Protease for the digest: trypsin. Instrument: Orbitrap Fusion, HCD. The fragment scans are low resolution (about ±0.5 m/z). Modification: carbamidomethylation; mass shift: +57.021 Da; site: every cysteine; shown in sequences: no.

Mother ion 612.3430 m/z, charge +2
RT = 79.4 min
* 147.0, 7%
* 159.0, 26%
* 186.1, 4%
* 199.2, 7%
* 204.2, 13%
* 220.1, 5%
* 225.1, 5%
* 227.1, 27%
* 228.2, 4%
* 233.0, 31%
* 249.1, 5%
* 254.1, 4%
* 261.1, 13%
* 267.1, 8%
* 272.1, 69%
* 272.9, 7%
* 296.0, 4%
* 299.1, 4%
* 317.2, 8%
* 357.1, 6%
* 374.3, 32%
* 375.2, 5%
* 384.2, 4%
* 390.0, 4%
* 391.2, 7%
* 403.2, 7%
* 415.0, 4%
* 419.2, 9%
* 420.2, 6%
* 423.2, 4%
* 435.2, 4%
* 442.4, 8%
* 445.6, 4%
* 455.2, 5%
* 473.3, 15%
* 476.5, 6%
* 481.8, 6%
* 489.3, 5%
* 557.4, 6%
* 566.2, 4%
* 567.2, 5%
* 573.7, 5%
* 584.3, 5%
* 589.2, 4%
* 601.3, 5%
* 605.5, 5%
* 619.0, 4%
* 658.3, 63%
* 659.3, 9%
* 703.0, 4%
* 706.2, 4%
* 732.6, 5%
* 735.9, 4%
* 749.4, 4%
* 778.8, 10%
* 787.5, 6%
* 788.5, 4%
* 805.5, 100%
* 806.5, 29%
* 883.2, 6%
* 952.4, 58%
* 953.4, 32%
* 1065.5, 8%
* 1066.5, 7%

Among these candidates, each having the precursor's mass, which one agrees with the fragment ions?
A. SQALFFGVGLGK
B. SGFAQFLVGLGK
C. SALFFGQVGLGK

SALFFGQVGLGK, choice C. b and y ions matched to peaks: 5 for A, 5 for B and 16 for C.

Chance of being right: 99%
Fragment assignments: 147.0 is y1; 159.0 is b2; 186.1 is y2-H2O; 204.2 is y2; 254.1 is b3-H2O; 272.1 is b3; 299.1 is y3-H2O; 317.2 is y3; 357.1 is y4-NH3; 374.3 is y4; 375.2 is y4 iso1; 391.2 is a4; 419.2 is b4; 455.2 is y5-H2O; 473.3 is y5; 566.2 is b5; 584.3 is y6-NH3; 601.3 is y6; 658.3 is y7; 659.3 is y7 iso1; 805.5 is y8; 806.5 is y8 iso1; 952.4 is y9; 953.4 is y9 iso1; 1065.5 is y10